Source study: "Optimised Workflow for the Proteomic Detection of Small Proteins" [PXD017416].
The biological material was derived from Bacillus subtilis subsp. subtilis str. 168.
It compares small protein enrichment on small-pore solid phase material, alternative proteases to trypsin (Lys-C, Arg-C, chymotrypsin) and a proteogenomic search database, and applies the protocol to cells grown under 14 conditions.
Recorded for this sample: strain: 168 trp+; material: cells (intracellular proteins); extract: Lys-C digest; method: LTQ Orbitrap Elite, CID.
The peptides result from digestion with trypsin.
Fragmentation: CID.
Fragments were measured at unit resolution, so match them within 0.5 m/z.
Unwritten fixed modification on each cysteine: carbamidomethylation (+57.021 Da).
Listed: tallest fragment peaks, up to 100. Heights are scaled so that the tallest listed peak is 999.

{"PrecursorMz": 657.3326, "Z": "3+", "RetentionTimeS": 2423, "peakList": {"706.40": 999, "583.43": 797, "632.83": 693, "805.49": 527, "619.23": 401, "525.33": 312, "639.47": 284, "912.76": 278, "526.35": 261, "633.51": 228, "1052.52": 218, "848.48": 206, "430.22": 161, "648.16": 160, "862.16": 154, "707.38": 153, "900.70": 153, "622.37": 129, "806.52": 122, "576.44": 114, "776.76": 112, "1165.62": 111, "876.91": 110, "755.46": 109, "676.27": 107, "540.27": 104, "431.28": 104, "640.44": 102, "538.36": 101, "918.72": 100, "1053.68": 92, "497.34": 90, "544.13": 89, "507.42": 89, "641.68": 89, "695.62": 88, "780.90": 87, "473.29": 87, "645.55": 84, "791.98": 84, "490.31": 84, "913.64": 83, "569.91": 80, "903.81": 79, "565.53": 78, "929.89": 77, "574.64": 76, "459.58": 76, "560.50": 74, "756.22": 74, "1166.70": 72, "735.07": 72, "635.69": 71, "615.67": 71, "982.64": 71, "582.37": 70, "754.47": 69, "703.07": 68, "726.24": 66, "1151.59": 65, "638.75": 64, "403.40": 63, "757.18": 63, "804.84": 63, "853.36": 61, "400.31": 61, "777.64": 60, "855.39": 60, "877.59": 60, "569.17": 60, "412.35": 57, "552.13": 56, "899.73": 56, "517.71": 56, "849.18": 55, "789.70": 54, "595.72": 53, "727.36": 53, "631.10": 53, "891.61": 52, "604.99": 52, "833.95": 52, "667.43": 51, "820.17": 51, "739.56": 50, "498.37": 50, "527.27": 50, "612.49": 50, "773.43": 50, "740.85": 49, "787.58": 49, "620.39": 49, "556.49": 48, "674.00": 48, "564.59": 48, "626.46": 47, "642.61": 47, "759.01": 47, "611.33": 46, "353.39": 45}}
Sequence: GINAHPEFGELVSEEITK
Certainty: very high
PTMs: none
Elemental formula: C87H136N22O30
Intensity explained: 46%
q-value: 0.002
From protein: Fumarate hydratase class II (fumC, P07343)
Termini: one end was not made by the enzyme
Order taken from the database: G1-I2, N3-H5, P6-E7, F8-E10, E15-I16
Assigned peaks: 473.29 -> y4-NH3; 490.31 -> y4; 583.43 -> b11^2+; 619.23 -> y5; 620.39 -> y5 isotope; 626.46 -> y11^2+; 632.83 -> b12^2+; 676.27 -> b13^2+; 706.40 -> y6; 707.38 -> y6 isotope; 739.56 -> y13^2+; 740.85 -> b14^2+; 805.49 -> y7; 806.52 -> y7 isotope; 848.48 -> b8-H2O; 862.16 -> b16^2+; 900.70 -> y16^2+; 912.76 -> b17^2+; 1052.52 -> b10; 1053.68 -> b10 isotope; 1165.62 -> b11; 1166.70 -> b11 isotope